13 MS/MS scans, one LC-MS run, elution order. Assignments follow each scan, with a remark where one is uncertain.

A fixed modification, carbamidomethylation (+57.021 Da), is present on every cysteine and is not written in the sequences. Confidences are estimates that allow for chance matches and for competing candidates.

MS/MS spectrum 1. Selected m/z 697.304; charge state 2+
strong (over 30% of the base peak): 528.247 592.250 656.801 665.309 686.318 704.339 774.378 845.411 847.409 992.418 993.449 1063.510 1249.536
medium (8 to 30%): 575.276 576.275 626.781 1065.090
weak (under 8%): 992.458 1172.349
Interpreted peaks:
  575.276 y5
  665.309 parent-CH4SO++
  686.318 y6-NH3
  774.378 y7
  845.411 y8
  992.458 y9
  1249.536 y12
Sequence: SGDAAM(+15.99)AAQEEAAR (90%)
Formula: C53H88N18O24S | Monoisotopic mass: 1392.5940 Da | Bonds covered: 5 of 13 | Residues the ladder does not order: S1-G2, D3-A5, A8-Q9, E10-R14

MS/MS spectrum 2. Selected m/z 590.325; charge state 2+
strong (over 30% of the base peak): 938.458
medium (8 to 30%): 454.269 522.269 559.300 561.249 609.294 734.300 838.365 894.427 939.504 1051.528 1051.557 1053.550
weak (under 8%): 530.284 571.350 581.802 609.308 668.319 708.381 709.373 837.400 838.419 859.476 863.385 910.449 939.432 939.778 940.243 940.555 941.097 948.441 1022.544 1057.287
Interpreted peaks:
  454.269 b4-H2O
  522.269 y4
  571.350 b5
  581.802 parent-NH3++
  609.294 y5
  708.381 y6
  837.400 y7
  938.458 y8
  1051.528 y9
Sequence: KLTEVSFAER (99%)
Formula: C52H86N14O17 | Monoisotopic mass: 1178.6295 Da | Bonds covered: 6 of 9 | Residues the ladder does not order: F7-R10

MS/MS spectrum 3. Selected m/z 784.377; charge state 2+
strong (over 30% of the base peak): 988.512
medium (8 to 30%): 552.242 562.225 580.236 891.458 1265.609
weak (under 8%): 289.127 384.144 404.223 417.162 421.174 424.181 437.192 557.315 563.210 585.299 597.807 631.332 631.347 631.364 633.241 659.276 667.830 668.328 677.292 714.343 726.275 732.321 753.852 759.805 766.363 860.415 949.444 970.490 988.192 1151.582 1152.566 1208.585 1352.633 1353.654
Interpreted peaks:
  552.242 a6
  562.225 b6-H2O
  563.210 b6-NH3
  580.236 b6
  585.299 PPYNI internal
  631.347 y5
  659.276 b7-H2O
  667.830 y12-H2O++
  668.328 y12-NH3++
  677.292 b7
  714.343 PPYNIE internal
  891.458 y7
  970.490 y8-H2O
  988.512 y8
  1151.582 y9
  1208.585 y10
  1265.609 y11
  1352.633 y12
Sequence: NTSGGYPPYNIEQK (99%)
Formula: C69H102N18O24 | Monoisotopic mass: 1566.7314 Da | Bonds covered: 7 of 13 | Residues the ladder does not order: N1-T2, P8-Y9, N10-K14

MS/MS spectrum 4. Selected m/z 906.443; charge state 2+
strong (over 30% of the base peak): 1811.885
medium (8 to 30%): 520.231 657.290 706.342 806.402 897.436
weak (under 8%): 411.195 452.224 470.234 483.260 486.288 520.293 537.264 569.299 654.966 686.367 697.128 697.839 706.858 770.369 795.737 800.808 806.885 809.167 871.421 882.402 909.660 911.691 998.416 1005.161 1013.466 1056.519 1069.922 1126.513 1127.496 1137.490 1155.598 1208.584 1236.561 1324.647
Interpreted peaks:
  470.234 NNQL internal
  520.231 y4
  569.299 b6-H2O
  657.290 y5
  686.367 b7
  697.839 y12-NH3++
  706.342 y12++
  770.369 y6
  806.402 y14++
  897.436 parent-H2O++
  1126.513 y9
  1155.598 b11
  1324.647 y11
  1811.885 parent
Sequence: AELSSVVNNQLHDEEK (90%)
Formula: C75H122N22O30 | Monoisotopic mass: 1810.8697 Da | Bonds covered: 7 of 15 | Residues the ladder does not order: A1-E2, L3-S4, N8-Q10, D13-K16

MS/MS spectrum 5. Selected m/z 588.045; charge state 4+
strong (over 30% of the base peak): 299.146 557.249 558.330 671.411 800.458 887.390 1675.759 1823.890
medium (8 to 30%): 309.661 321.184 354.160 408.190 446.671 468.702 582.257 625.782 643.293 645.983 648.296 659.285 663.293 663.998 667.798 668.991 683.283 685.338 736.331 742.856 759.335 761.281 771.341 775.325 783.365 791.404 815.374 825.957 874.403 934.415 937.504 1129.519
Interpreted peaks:
  558.330 y5
  663.293 b5
  671.411 y6
  775.325 b13++
  800.458 y7
  887.390 b15-H2O++
  937.504 y8
  1823.890 y16
Sequence: YYAQHGFETIDSHELPNSLK (90%)
Formula: C106H153N27O34 | Monoisotopic mass: 2348.1073 Da | Bonds covered: 6 of 19 | Residues the ladder does not order: Y1-Q4, G6-S12, P16-K20

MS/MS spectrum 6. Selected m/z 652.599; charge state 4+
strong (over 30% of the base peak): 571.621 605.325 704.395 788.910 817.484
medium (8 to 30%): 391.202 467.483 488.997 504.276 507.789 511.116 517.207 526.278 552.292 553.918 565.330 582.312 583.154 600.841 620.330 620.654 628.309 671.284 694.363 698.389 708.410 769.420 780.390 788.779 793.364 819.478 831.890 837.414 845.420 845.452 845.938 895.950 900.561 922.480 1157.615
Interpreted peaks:
  504.276 y4
  507.789 y9-H2O++
  605.325 y5
  698.389 b7
  704.395 y6
  769.420 b8
  817.484 y7
  845.420 b16++
  895.950 b17++
Sequence: KQVADGVAHIHASFNNTIVTITDR (90%)
Formula: C113H183N35O36 | Monoisotopic mass: 2606.3565 Da | Bonds covered: 7 of 23 | Residues the ladder does not order: K1-V7, H9-N16, I21-R24

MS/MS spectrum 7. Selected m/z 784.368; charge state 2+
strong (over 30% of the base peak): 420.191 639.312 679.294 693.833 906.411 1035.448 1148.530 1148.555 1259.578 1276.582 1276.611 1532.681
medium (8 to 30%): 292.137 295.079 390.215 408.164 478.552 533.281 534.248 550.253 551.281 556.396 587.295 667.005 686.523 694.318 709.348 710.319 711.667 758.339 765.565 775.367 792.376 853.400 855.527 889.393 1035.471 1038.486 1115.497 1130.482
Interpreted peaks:
  390.215 y3
  420.191 b3
  533.281 b4
  550.253 y4
  679.294 y5
  693.833 y11-H2O++
  694.318 y11-NH3++
  758.339 b6-H2O
  775.367 parent-H2O++
  792.376 y6
  889.393 y7-NH3
  906.411 y7
  1035.448 y8
  1148.530 y9
  1259.578 y10-NH3
  1276.611 y10
Sequence: YQQLENLECGWK (99%)
Formula: C69H102N18O22S | Monoisotopic mass: 1566.7137 Da | Bonds covered: 8 of 11 | Residues the ladder does not order: Y1-Q2, G10-K12

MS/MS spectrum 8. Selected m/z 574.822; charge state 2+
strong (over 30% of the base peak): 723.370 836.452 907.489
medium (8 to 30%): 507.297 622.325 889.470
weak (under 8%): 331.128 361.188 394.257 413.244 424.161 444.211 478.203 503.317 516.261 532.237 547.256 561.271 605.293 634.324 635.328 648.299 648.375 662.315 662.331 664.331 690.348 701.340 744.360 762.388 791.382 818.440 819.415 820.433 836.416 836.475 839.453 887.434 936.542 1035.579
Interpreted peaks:
  331.128 TDN internal
  361.188 NFV internal
  444.211 LTDN internal
  507.297 y4
  605.293 y5-NH3
  622.325 y5
  723.370 y6
  818.440 y7-H2O
  819.415 y7-NH3
  836.452 y7
  889.470 y8-H2O
  907.489 y8
Sequence: AGIALTDNFVK (99%)
Formula: C52H85N13O16 | Monoisotopic mass: 1147.6237 Da | Bonds covered: 5 of 10 | Residues the ladder does not order: A1-I3, N8-K11

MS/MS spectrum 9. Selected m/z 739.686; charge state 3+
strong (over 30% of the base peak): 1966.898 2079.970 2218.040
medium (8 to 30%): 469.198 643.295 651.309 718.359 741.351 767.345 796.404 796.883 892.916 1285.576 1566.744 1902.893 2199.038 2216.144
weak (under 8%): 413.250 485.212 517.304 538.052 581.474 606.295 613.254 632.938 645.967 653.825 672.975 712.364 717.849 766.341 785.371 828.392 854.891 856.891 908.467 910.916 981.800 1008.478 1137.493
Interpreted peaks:
  651.309 y7
  766.341 y8
  796.404 b7
  1008.478 y10
  1137.493 y11
  1566.744 b13
  1902.893 y18-CH4SO
  1966.898 y18
  2079.970 y19
Sequence: HLLM(+15.99)DLGHFEELDSGAMSAK (90%)
Formula: C95H149N25O32S2 | Monoisotopic mass: 2216.0242 Da | Bonds covered: 7 of 19 | Residues the ladder does not order: L3-G7, H8-F9, E11-L12, S14-K20

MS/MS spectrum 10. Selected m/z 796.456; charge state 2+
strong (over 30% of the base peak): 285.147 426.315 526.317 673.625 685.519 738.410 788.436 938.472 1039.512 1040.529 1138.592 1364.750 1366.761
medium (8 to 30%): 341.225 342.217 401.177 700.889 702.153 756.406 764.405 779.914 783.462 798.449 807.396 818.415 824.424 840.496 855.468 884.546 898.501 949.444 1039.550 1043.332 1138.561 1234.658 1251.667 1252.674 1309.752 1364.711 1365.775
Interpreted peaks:
  807.396 y7-NH3
  824.424 y7
  938.472 y8
  1039.512 y9
  1138.592 y10
  1251.667 y11
  1252.674 y11 isotope
  1364.750 y12
Sequence: VQLIVTNDQILAHQ (90%)
Formula: C70H118N20O22 | Monoisotopic mass: 1590.8730 Da | Bonds covered: 6 of 13 | Residues the ladder does not order: V1-Q2, D8-Q14

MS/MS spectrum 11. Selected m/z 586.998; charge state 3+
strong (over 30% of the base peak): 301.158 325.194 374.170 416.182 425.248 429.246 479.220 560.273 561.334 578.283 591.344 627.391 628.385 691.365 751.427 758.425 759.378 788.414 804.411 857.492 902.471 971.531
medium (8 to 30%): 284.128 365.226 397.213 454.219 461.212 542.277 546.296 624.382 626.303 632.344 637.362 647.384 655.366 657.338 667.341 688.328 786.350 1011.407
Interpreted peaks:
  284.128 y3-NH3
  429.246 y4
  560.273 b5-H2O
  578.283 b5
  591.344 y11++
  627.391 y6
  758.425 y7
  788.414 b7
  857.492 y8
  902.471 b8
  971.531 y9
Sequence: VVEYSPINVMVVKPQG (90%)
Formula: C80H131N19O23S | Monoisotopic mass: 1757.9386 Da | Bonds covered: 6 of 15 | Residues the ladder does not order: V1-S5, P6-I7, K13-G16

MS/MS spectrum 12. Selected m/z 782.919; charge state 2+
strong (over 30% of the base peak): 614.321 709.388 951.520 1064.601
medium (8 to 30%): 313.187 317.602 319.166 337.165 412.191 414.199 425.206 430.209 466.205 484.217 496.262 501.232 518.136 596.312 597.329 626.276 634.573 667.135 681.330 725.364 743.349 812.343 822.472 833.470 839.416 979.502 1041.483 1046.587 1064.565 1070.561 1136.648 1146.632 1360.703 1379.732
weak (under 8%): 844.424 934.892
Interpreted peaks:
  313.187 QAL internal
  414.199 VDQA internal
  501.232 b5
  596.312 y5
  614.321 b6
  709.388 y6
  743.349 b7
  822.472 y7
  839.416 b8-NH3
  951.520 y8
  1046.587 y9-H2O
  1064.601 y9
  1070.561 b10
  1360.703 y12-H2O
Sequence: SVDQALEILTFSNK (90%)
Formula: C69H113N17O24 | Monoisotopic mass: 1563.8144 Da | Bonds covered: 6 of 13 | Residues the ladder does not order: S1-A5, F11-K14

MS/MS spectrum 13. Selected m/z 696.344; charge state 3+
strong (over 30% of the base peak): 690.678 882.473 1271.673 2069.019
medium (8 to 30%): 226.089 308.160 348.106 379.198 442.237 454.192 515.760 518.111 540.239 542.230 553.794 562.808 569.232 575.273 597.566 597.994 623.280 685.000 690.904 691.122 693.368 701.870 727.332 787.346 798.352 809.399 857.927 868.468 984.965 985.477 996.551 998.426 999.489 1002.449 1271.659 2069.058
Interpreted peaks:
  454.192 b4-NH3
  553.794 y9-H2O++
  562.808 y9++
  690.678 parent-NH3+++
  727.332 b12-H2O++
  798.352 b7-H2O
  882.473 y7
  1271.659 y10
Sequence: QDLNDVMFEIHEVLQEK (60%); or something unlisted (40%)

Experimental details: Digested with trypsin.